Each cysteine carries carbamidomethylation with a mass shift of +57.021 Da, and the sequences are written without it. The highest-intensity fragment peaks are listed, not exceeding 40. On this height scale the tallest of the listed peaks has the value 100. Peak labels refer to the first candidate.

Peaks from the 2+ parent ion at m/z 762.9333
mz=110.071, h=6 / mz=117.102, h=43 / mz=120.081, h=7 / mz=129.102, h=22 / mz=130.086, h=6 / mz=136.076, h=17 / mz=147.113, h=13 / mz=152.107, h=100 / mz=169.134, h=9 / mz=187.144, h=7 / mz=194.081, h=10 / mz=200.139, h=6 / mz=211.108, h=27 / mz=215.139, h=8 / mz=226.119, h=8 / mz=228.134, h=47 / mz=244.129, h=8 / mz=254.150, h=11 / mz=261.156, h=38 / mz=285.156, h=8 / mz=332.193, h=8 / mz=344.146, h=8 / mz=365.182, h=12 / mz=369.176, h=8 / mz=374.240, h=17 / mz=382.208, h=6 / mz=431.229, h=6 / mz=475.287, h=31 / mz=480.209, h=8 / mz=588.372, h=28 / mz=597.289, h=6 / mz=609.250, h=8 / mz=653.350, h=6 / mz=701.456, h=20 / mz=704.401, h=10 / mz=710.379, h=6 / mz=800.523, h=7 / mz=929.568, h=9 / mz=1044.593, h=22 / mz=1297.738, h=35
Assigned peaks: 129.102 y1-H2O, 130.086 y1-NH3, 147.113 y1, 187.144 internal-LT-CO, 200.139 a2, 211.108 b2-NH3, 215.139 internal-LT, 228.134 b2, 244.129 y2-NH3, 254.150 internal-GK[+68.0262], 261.156 y2, 285.156 b3, 344.146 internal-DEV, 369.176 internal-GK[+68.0262]D, 374.240 y3, 382.208 internal-QGK[+68.0262], 475.287 y4, 588.372 y5, 701.456 y6, 704.401 y12-H2O++, 800.523 y7, 929.568 y8, 1044.593 y9, 1297.738 y11
What it could be:
* VQGK[+68.0262]DEVILTLNK, probability 0.99
Mods: crotonylation on K4
Molecular formula: C68H117N17O22
Mass error: -2.5 ppm
Bond coverage: 11 of 12
Protein match: DNA-directed RNA polymerase subunit alpha (rpoA, P0A7Z6)
Neutral mass: 1523.852 Da
Residues whose order the peaks leave open: V1-Q2

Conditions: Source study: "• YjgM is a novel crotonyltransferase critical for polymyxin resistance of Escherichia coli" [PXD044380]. Taxonomy: Escherichia coli. Sample conditions: material: whole-cell protein; genotype: wild type; extract: crotonyl-lysine peptide enrichment. The enzyme used for digestion was trypsin. Fragmentation was carried out by HCD, with Q Exactive as the instrument.